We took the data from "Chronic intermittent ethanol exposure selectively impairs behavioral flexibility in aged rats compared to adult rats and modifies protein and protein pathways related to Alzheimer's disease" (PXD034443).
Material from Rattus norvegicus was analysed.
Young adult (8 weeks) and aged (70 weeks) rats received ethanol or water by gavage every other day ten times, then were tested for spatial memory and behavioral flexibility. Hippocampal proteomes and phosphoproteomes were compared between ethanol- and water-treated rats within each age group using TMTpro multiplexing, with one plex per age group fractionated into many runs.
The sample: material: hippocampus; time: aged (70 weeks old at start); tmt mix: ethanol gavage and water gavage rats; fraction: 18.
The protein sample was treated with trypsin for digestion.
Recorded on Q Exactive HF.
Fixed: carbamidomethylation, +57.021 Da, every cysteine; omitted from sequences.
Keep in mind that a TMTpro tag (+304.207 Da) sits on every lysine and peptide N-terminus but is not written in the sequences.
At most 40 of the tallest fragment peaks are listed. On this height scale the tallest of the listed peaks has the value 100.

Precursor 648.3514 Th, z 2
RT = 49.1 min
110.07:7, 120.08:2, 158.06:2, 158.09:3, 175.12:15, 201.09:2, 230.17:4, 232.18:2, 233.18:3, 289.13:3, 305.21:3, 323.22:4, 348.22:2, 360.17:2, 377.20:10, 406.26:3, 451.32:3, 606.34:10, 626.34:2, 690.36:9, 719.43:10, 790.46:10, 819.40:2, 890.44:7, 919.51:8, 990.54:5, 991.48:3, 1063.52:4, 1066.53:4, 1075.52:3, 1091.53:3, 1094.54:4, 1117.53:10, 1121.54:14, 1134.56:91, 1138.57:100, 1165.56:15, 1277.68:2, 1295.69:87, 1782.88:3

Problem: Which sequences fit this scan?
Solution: TAELAEAMR (99%)

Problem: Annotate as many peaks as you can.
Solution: y(1)-NH3 at 158.09, y(1) at 175.12, y(2)-NH3 at 289.13, whole tag at 305.21, y(3)-NH3 at 360.17, y(3) at 377.20, b(1) at 406.26, b(3) at 606.34, y(6) at 690.36, b(4) at 719.43, b(5) at 790.46, y(7) at 819.40, y(8) at 890.44, b(6) at 919.51, b(7) at 990.54, prec at 1295.69

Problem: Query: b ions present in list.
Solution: b1, b3, b4, b5, b6 and b7.

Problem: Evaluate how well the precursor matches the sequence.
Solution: Calculated m/z: 648.3511; error: +0.5 ppm.

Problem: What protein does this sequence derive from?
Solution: Contactin-associated protein 1 (Cntnap1, P97846), residues 1233 to 1241.

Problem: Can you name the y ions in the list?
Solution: y1, y3, y6, y7 and y8.